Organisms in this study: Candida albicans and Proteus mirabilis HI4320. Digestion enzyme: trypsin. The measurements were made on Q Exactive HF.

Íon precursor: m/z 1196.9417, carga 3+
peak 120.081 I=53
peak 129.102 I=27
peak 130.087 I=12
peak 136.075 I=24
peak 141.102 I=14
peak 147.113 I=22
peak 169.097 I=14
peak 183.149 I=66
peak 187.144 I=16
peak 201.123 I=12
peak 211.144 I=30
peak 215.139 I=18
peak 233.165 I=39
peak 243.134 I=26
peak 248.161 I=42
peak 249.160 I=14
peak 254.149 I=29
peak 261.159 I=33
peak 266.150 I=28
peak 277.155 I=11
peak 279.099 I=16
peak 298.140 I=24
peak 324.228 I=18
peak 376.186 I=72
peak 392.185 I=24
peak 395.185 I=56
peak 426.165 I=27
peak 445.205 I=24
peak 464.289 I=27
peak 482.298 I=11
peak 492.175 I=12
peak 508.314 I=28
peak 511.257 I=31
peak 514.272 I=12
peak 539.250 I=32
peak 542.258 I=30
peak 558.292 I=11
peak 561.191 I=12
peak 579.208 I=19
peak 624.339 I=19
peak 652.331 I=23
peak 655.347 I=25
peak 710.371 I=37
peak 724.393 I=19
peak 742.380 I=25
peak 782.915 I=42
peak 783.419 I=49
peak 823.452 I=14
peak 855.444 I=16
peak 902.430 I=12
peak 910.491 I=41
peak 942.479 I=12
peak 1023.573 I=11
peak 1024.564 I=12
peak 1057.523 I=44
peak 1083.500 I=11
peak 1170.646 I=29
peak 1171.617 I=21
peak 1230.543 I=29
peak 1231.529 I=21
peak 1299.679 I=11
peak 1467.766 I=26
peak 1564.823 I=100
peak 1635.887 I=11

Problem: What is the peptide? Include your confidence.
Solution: LFDYLSDTGAM[Oxidation]PLLGTIEAPPAEFLSLSDLFTK
Conf.: 99%

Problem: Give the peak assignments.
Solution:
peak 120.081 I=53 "F immonium"
peak 129.102 I=27 "y1-H2O"
peak 130.087 I=12 "y1-NH3"
peak 136.075 I=24 "Y immonium"
peak 141.102 I=14 "AP-CO internal"
peak 147.113 I=22 "y1"
peak 169.097 I=14 "AP internal"
peak 183.149 I=66 "PL-CO internal"
peak 187.144 I=16 "TI-CO internal"
peak 201.123 I=12 "LS internal"
peak 211.144 I=30 "PL internal"
peak 215.139 I=18 "TI internal"
peak 233.165 I=39 "a2"
peak 243.134 I=26 "IE internal"
peak 248.161 I=42 "y2"
peak 249.160 I=14 "YL-CO internal"
peak 254.149 I=29 "?"
peak 261.159 I=33 "b2"
peak 266.150 I=28 "APP internal"
peak 277.155 I=11 "YL internal"
peak 279.099 I=16 "DY internal"
peak 298.140 I=24 "EAP internal"
peak 324.228 I=18 "PLL internal"
peak 376.186 I=72 "b3"
peak 392.185 I=24 "DYL internal"
peak 395.185 I=56 "?"
peak 426.165 I=27 "FDY internal"
peak 445.205 I=24 "PAEF internal"
peak 464.289 I=27 "?"
peak 482.298 I=11 "PLLGT internal"
peak 492.175 I=12 "?"
peak 508.314 I=28 "y4"
peak 511.257 I=31 "a4"
peak 514.272 I=12 "?"
peak 539.250 I=32 "b4"
peak 542.258 I=30 "PPAEF internal"
peak 558.292 I=11 "PAEFL internal"
peak 561.191 I=12 "?"
peak 579.208 I=19 "?"
peak 624.339 I=19 "a5"
peak 652.331 I=23 "b5"
peak 655.347 I=25 "PPAEFL internal"
peak 710.371 I=37 "y6"
peak 724.393 I=19 "?"
peak 742.380 I=25 "?"
peak 782.915 I=42 "y14^2"
peak 783.419 I=49 "y14^2+i"
peak 823.452 I=14 "y7"
peak 855.444 I=16 "?"
peak 902.430 I=12 "?"
peak 910.491 I=41 "y8"
peak 942.479 I=12 "?"
peak 1023.573 I=11 "y9"
peak 1024.564 I=12 "?"
peak 1057.523 I=44 "?"
peak 1083.500 I=11 "b10"
peak 1170.646 I=29 "y10"
peak 1171.617 I=21 "y22-NH3^2"
peak 1230.543 I=29 "b11"
peak 1231.529 I=21 "?"
peak 1299.679 I=11 "y11"
peak 1467.766 I=26 "y13"
peak 1564.823 I=100 "y14"
peak 1635.887 I=11 "?"

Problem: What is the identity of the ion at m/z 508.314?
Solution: At m/z 508.314: y4, corresponding to the last 4 residues (LFTK), charge 1+.

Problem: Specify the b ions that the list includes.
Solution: b2, b3, b4, b5, b10 and b11.